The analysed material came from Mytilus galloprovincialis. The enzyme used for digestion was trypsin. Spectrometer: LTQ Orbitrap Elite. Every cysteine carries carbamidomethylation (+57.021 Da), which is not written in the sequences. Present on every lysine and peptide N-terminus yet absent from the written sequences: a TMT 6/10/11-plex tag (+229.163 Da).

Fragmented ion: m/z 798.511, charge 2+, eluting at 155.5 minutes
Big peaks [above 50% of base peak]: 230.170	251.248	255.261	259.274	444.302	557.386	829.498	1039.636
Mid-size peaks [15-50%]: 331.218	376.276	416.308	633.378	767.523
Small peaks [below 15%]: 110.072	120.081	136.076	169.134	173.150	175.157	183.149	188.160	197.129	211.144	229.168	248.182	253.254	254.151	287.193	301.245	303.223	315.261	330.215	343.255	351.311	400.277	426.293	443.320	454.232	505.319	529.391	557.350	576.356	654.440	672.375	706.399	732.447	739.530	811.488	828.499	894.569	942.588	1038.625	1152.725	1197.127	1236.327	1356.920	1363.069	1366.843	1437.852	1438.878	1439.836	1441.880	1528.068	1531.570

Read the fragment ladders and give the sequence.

Precursor (2+) at m/z 798.511: neutral mass 1595.007 Da.

Reading the y ions from the C-terminus, with water plus a proton (19.018) as the start:
y1 376.276: +357.258 = K(+229.16)
y2 505.319: +129.043 = E
y3 576.356: +71.037 = A
y4 633.378: +57.022 = G
y5 732.447: +99.069 = V
y6 829.498: +97.051 = P
y7 942.588: +113.090 = L/I
y8 1039.636: +97.048 = P
y9 1152.725: +113.089 = L/I
MH+ exceeds the last y ion by 443.29, corresponding to a gap that may be L/I + T, after taking off the terminal +229.16 (this step gives no order)

The b ladder begins at 1.007 (a proton) and is read from the N-terminus:
b1 331.218: +330.211 = T with the terminal +229.16
b2 444.302: +113.084 = L/I
b3 557.386: +113.084 = L/I
b4 654.440: +97.054 = P
b5 767.523: +113.083 = L/I

With a calculated mass of 1595.006 Da, TLLPLPVGAEK is the matched peptide. Caveat: nothing in these steps tells L from I.

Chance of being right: 0.99
Annotation: 829.498 y6; 1039.636 y8; 557.386 b3; 444.302 b2; 230.170 intact tag; 331.218 b1; 633.378 y4; 376.276 y1; 767.523 b5; 416.308 a2; 1152.725 y9; 505.319 y2; 529.391 a3; 942.588 y7; 303.223 a1; 576.356 y3; 732.447 y5; 654.440 b4; 739.530 a5; 211.144 internal LP; 169.134 internal PV-CO; 183.149 internal LP-CO; 254.151 internal PVG; 426.293 b2-H2O; 454.232 internal PVGAE; 811.488 y6-H2O; 197.129 internal PV